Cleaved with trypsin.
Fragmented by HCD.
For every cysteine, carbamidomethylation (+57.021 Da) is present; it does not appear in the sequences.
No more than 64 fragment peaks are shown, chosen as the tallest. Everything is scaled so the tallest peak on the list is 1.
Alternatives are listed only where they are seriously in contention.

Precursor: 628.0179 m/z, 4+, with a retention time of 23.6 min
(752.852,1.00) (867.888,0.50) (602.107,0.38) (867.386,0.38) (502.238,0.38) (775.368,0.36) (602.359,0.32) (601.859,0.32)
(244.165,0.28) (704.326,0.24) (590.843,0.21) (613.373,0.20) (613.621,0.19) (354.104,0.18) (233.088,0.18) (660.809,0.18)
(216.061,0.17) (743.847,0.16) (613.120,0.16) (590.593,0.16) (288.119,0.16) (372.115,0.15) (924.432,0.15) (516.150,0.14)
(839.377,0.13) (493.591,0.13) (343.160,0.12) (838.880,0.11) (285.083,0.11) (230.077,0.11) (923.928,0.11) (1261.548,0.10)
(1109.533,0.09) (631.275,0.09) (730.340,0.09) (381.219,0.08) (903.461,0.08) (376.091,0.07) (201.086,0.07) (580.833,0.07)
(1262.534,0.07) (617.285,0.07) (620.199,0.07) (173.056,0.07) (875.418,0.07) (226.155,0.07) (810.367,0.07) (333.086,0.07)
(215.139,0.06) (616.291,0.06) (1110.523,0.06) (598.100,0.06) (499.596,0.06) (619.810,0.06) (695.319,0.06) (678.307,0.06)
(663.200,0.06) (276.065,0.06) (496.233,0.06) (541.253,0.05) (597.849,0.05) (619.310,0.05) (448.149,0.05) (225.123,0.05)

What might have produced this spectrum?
{"(+43.01)-GDCSAELGGDPSSNSEKPHCHPK": "very high"}

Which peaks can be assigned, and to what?
173.06 is GD internal; 201.09 is AE internal; 216.06 is b2; 226.16 is y2-H2O; 230.08 is GGD internal; 244.17 is y2; 276.07 is DC internal; 288.12 is SAE internal; 343.16 is LGGD internal; 376.09 is b3; 381.22 is y3; 448.15 is CSAE internal; 502.24 is y13(3+); 516.15 is b5-H2O; 541.25 is y4; 616.29 is y17(3+); 617.29 is y10(2+); 660.81 is y11(2+); 663.20 is b6; 678.31 is y5; 695.32 is y12-H2O(2+); 704.33 is y12(2+); 743.85 is y13-H2O(2+); 752.85 is y13(2+); 775.37 is y6; 810.37 is y14(2+); 838.88 is y15(2+); 839.38 is y15(2+)+i; 867.39 is y16(2+); 867.89 is y16(2+)+i; 903.46 is y7; 923.93 is y17(2+); 924.43 is y17(2+)+i

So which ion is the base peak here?
m/z 752.852 is due to y13(2+), that is, the last 13 residues (PSSNSEKPHCHPK), charge 2+.